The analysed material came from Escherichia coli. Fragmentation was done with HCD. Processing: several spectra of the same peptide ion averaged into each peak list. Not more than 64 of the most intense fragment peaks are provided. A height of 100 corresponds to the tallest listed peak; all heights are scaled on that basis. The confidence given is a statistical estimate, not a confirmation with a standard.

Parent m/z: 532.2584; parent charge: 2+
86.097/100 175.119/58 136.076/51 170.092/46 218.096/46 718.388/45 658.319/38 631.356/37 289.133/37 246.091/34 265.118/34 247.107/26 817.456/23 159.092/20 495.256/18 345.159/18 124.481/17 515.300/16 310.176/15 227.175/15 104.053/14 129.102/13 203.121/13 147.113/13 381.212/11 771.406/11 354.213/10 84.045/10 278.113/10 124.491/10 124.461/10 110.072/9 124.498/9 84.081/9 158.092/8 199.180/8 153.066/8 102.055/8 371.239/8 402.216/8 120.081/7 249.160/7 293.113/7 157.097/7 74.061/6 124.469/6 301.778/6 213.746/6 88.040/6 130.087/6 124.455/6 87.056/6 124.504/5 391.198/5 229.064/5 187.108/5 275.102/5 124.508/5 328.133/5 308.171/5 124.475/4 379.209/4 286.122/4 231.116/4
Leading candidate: EYIYNAYK
Probability correct: 0.99
Matched intensity: 35%; Backbone bonds with an ion: 6 of 7; Source protein: Bifunctional aldehyde-alcohol dehydrogenase AdhE (adhE, P0A9Q7); Taxon: Escherichia coli
Matched peaks: immonium E-H2O (84.045), immonium K-NH3 (84.081), immonium L/I (86.097), immonium N (87.056), a1 (102.055), y1-H2O (129.102), y1-NH3 (130.087), immonium Y (136.076), y1 (147.113), a2 (265.118), b2-H2O (275.102), b2 (293.113), y2 (310.176), y3 (381.212), int IYN (391.198), y4 (495.256), y5 (658.319), y6 (771.406)